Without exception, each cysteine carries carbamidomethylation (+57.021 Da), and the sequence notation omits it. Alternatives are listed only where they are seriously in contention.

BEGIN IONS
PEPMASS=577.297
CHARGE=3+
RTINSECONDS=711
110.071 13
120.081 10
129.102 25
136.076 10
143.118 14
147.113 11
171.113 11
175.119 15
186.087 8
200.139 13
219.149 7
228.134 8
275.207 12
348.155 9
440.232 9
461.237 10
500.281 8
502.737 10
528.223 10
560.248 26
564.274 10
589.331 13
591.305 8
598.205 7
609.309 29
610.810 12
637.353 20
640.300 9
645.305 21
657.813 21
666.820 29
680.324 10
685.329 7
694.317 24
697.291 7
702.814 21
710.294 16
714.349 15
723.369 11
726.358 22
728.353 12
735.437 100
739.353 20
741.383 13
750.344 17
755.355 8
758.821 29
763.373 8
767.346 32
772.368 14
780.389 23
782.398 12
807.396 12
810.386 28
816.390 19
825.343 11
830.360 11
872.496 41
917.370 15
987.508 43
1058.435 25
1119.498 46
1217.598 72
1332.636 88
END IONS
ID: VANLDTEDHPSYLKK
Est. probability: 99%
Molecular formula: C76H120N20O26; Cleavages seen: 8 of 14; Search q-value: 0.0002; Observed mass: 1728.869 Da; Order not shown by the fragments: V1-A2, T6-D8, P10-L13
Peaks accounted for:
- immonium H, 110.071
- y1-H2O, 129.102
- immonium Y, 136.076
- a2, 143.118
- y1, 147.113
- b2, 171.113
- int AN, 186.087
- int NL-CO, 200.139
- int NL, 228.134
- y2, 275.207
- int PSY, 348.155
- int PSYL, 461.237
- int PSYLK, 589.331
- y10^2, 609.309
- y11-H2O^2, 657.813
- y11^2, 666.820
- y12-H2O^2, 714.349
- y12^2, 723.369
- y6, 735.437
- y13^2, 780.389
- y14-NH3^2, 807.396
- y7, 872.496
- y10, 1217.598
- y11, 1332.636

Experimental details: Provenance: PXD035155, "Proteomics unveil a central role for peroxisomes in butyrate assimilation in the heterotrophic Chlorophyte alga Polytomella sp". The sample was prepared from Polytomella sp. SAG 198.80. Recorded for this sample: strain: SAG 198.80; material: cells; medium: HBP medium with butyrate (1 gC/L); time: exponential growth phase. Digestion enzyme: trypsin. The instrument in this experiment was Q Exactive HF.